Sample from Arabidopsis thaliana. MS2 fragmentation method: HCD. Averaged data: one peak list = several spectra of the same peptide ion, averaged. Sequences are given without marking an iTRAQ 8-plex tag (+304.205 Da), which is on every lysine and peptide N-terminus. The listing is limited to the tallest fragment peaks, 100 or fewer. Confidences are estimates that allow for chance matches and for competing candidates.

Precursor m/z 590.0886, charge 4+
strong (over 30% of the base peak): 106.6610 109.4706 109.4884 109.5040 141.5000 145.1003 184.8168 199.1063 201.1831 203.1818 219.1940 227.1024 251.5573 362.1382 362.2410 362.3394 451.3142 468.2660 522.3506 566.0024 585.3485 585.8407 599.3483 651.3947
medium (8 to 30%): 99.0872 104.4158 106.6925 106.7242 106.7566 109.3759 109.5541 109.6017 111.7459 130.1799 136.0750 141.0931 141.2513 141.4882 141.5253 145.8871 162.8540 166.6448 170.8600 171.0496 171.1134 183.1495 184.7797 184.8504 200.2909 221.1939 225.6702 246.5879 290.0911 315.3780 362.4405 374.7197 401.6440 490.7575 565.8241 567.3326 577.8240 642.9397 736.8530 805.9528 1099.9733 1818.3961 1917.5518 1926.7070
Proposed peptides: {"YVIRPYTPISDPEAK": 0.99}
Modifications: only the fixed ones | Formula: C95[13C]14H173N25[15N]2O30 | Monoisotopic mass: 2356.3252 Da | Explained intensity: 20% | From protein: NADH-cytochrome b5 reductase-like protein (CBR2, P83291) | Species: Arabidopsis thaliana | Order taken from the database: I3-T7, P8-D11
Peaks accounted for:
y2: 522.3506
y1: 451.3142
b7++: 599.3483
b1: 468.2660
y3: 651.3947
p-NH3++++: 585.8407
b2: 567.3326
immonium Y: 136.0750
y4++: 374.7197